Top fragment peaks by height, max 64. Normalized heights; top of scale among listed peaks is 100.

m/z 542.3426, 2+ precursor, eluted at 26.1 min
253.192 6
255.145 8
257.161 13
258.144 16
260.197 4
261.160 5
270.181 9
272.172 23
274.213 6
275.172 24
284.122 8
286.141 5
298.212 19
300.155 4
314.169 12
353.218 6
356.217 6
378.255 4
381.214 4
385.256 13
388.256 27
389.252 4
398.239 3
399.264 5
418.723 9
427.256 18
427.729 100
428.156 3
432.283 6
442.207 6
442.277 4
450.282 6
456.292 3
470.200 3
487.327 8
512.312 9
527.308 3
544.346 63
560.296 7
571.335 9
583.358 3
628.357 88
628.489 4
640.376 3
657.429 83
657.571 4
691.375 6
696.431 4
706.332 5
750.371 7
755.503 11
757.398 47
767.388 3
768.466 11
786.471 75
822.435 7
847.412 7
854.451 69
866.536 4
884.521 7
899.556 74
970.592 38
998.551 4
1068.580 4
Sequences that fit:
* LALEIGVIQK - confident, 99%
PTMs: none
Molecular formula: C50H90N12O14
Mass error: +0.6 ppm
Matched intensity: 48%
Bonds covered: 8 of 9
Order taken from the database: Q9-K10
Explained peaks: [(257.161, "y2-H2O"), (258.144, "y2-NH3"), (270.181, "internal IGV"), (275.172, "y2"), (298.212, "b3"), (300.155, "internal EIG"), (314.169, "internal ALE"), (356.217, "internal LEI"), (388.256, "y3"), (398.239, "internal GVIQ"), (427.256, "b4"), (450.282, "y8++"), (487.327, "y4"), (544.346, "y5"), (657.429, "y6"), (696.431, "b7"), (768.466, "y7-H2O"), (786.471, "y7"), (899.556, "y8"), (970.592, "y9")]
Probable second peptide in the scan: DLPEGWIPR/2 at m/z 541.78, with y2 272.172, y3 385.256, y4 571.335, y5 628.357, y6 757.398, y7 854.451

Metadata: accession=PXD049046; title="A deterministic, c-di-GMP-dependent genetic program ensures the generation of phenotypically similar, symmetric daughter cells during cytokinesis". Organism: Myxococcus xanthus. Conditions of this sample: material: cells; treatment: biotin 100 µM and cephalexin 35 µg/ml; time: 4 h; medium: 1% CTT liquid medium; extract: streptavidin enrichment of biotinylated proteins, on-bead tryptic digest. Cleavage enzyme: trypsin. These are HCD spectra acquired on Orbitrap Exploris 480.